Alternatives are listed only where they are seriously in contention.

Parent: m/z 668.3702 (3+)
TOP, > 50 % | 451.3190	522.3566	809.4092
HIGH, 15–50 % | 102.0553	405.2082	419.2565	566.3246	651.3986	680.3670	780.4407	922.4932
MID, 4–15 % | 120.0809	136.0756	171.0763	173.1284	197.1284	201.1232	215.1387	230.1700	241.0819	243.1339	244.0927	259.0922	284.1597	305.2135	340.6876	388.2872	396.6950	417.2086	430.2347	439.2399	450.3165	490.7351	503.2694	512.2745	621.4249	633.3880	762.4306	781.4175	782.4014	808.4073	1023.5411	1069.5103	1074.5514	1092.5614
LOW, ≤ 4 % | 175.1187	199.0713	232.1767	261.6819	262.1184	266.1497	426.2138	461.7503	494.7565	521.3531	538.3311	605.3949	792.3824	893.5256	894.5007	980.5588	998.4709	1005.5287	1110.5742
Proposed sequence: [TMTpro]-NFNEITSIEEAK[TMTpro]
Reliability: very strong, 99%
PTMs: a TMTpro tag on the N-terminus and a TMTpro tag on K12
Calculated monoisotopic mass: 2002.0868 Da
Bonds covered: 11 of 11
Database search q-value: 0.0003
Peak annotations: [(809.4092, "b4"), (451.3190, "y1"), (522.3566, "y2"), (680.3670, "b3"), (780.4407, "y4"), (651.3986, "y3"), (419.2565, "b1"), (566.3246, "b2"), (102.0553, "immonium E"), (922.4932, "b5"), (1092.5614, "b7-18"), (305.2135, "tag ion"), (120.0809, "immonium F"), (173.1284, "int SI-28"), (781.4175, "a4"), (243.1339, "int EI"), (215.1387, "int IT"), (762.4306, "y4-18"), (201.1232, "int SI"), (633.3880, "y3-18"), (197.1284, "int IT-18"), (1023.5411, "b6"), (244.0927, "int NE"), (259.0922, "int EE"), (241.0819, "int EE-18"), (894.5007, "a5"), (893.5256, "y5"), (1110.5742, "b7"), (1005.5287, "b6-18"), (980.5588, "y6"), (261.6819, "y2^2"), (792.3824, "b4-17"), (262.1184, "int FN"), (538.3311, "a2")]
Probable second peptide in the scan: [TMTpro]-FDNTSEALEAVAK[TMTpro], 3+, precursor 668.37. Ions: y3 621.4249, b4 782.4014, b6 998.4709, b7 1069.5103

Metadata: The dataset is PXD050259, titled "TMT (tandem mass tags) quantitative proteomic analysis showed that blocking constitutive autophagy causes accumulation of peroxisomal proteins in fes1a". Material from Arabidopsis thaliana was analysed. Experimental condition: material: seedlings; medium: MS solid medium. The digesting enzyme was trypsin. How were the spectra acquired? On Q Exactive HF, using HCD.